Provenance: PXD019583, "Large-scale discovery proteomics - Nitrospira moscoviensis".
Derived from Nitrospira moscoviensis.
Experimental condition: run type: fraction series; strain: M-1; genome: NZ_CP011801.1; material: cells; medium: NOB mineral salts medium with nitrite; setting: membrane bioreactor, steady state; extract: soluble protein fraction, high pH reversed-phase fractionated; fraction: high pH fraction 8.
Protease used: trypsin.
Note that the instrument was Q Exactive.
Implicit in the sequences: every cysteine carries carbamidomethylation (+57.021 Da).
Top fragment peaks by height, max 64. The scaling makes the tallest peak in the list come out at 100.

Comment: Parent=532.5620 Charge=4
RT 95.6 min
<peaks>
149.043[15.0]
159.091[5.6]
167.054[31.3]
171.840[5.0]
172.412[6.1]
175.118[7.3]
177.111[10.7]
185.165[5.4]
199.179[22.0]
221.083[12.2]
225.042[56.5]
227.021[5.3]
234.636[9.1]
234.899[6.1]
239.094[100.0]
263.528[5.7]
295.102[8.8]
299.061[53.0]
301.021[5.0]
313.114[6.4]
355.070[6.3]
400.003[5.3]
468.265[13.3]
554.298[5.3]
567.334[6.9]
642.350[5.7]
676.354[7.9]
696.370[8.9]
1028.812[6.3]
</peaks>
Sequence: LLGTTGIHLVLEAIEVHGVR, probability 60%; something else, probability 40%
Observed mass: 2126.219 Da
Assigned peaks: 175.118 (y(1)), 199.179 (a(2)), 234.636 (y(4)++), 468.265 (y(4)), 567.334 (y(5)), 696.370 (y(6))